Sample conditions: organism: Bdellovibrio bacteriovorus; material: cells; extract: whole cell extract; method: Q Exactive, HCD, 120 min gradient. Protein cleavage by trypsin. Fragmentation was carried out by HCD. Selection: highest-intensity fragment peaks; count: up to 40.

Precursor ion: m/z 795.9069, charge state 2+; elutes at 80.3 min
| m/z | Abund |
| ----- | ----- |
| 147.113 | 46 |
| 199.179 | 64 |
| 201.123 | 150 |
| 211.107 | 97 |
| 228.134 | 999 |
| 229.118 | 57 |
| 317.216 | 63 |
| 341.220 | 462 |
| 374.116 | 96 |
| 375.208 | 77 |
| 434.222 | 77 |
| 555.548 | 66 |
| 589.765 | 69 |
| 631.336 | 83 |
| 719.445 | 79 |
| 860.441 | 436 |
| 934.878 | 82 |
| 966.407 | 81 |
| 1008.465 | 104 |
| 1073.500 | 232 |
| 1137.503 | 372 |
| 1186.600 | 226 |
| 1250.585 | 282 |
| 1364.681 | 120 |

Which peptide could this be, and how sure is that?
{"VQIIEM(+15.99)TEGEGAGIK": "confident, 99%"}

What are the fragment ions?
m/z 147.113: y1
m/z 211.107: b2-NH3
m/z 228.134: b2
m/z 317.216: y3
m/z 341.220: b3
m/z 631.336: y7
m/z 1008.465: y10
m/z 1137.503: y11
m/z 1250.585: y12

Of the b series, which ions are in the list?
b2 and b3.

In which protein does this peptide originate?
Peptide chain release factor 2 (prfB, A0A1Z3N9J7, Bdellovibrio bacteriovorus), residues 200 to 214.

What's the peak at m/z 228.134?
m/z 228.134 = b2; the first 2 residues (VQ), charge 1+.

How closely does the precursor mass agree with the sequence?
The expected m/z is 795.9058, making the error +1.4 ppm.